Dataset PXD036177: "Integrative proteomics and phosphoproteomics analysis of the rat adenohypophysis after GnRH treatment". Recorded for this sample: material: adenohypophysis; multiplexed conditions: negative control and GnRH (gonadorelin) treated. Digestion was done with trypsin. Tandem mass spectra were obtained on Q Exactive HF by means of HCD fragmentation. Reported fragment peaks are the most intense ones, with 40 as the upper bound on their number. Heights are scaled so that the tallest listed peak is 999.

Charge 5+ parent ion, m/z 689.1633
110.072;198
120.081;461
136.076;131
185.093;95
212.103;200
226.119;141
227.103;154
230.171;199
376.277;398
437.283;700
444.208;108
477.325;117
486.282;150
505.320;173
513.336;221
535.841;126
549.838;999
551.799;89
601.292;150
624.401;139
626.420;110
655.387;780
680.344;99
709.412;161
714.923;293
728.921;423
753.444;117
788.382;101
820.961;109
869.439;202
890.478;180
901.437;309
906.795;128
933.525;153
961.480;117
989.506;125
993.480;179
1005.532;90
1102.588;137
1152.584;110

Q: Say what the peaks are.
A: 376.277: y1, 477.325: y2, 624.401: y3, 753.444: y4, 1005.532: y6, 1152.584: y7, 788.382: y10(2+), 901.437: y12(2+), 601.292: y12(3+), 993.480: y14(2+), 437.283: b4(2+), 549.838: b6(2+), 655.387: b8(2+), 728.921: b9(2+), 820.961: b11(2+), 869.439: y12-64(2+), 961.480: y14-64(2+), 185.093: internal PS, 212.103: internal PN, 226.119: internal PQ, 227.103: internal PE, 110.072: immonium H, 120.081: immonium F, 136.076: immonium Y, 230.171: tag ion

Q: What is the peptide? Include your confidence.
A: [+229.1629]-ASQK[+229.1629]PQPNFPSPEYM[+15.9949]IFDHEFTK[+229.1629]
Conf.: 99%
Other possibilities: -

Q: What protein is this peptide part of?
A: General vesicular transport factor p115 (Uso1, P41542), residues 593 to 615.

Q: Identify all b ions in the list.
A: b4, b6, b8, b9 and b11.

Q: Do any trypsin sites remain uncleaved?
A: No missed sites.

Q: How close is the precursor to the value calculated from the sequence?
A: Referenced to the computed m/z of 689.1609, the error is +3.4 ppm.